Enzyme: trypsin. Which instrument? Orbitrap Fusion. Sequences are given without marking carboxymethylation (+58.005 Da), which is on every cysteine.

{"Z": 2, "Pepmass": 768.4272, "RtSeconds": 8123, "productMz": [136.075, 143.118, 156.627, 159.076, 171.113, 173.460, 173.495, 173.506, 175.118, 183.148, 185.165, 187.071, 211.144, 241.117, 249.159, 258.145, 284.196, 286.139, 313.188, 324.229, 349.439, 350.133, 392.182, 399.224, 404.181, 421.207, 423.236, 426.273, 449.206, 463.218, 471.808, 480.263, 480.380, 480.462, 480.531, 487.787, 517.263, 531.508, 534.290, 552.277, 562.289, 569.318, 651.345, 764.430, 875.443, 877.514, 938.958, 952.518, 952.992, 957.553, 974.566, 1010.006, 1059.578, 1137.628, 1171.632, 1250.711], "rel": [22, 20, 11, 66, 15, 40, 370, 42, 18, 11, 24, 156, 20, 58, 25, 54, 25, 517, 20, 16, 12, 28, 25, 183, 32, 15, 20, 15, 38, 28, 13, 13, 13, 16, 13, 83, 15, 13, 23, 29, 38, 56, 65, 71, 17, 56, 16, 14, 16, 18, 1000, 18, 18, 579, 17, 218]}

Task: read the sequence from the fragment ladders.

At charge 2+, a precursor m/z of 768.4272 gives a neutral mass of 1534.840 Da.

For the y series, read from the C-terminus and start from water plus a proton (19.018):
y1 175.118: +156.100 = R
y3 423.236: +248.118 = perhaps F + T (order unknown)
y4 552.277: +129.041 = E
y5 651.345: +99.068 = V
y6 764.430: +113.085 = L/I
y7 877.514: +113.084 = L/I
y8 974.566: +97.052 = P
y9 1137.628: +163.062 = Y
y10 1250.711: +113.083 = L/I
Last y ion to MH+: 285.14 = perhaps E + R, or V + W (order unknown)

b ions read from the N-terminal end; the starting point is a proton (1.007):
b 187.071: +186.064 = perhaps W, or A + D, or E + G (order unknown)
b 286.139: +99.068 = V
b 399.224: +113.085 = L/I
b 562.289: +163.065 = Y

Sequence with mass gaps: <gap 186.064>VLYPLLVE<gap 248.118>R. I and L are not distinguished.

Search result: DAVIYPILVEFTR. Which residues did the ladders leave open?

186.064 Da is DA, whose residues add up to 186.064.
248.118 Da is FT, whose residues add up to 248.116.
The whole peptide comes to 1534.840 Da, against 1534.840 measured.

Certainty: 0.99
Marked peaks: 136.075 -> imm(Y); 143.118 -> internal AV-CO; 159.076 -> a2; 171.113 -> internal AV; 175.118 -> y1; 183.148 -> internal PI-CO; 187.071 -> b2; 211.144 -> internal PI; 258.145 -> a3; 284.196 -> internal AVI; 286.139 -> b3; 324.229 -> internal PIL; 399.224 -> b4; 423.236 -> y3; 487.787 -> y8++; 534.290 -> a5; 552.277 -> y4; 562.289 -> b5; 569.318 -> y9++; 651.345 -> y5; 764.430 -> y6; 877.514 -> y7; 974.566 -> y8; 1137.628 -> y9; 1250.711 -> y10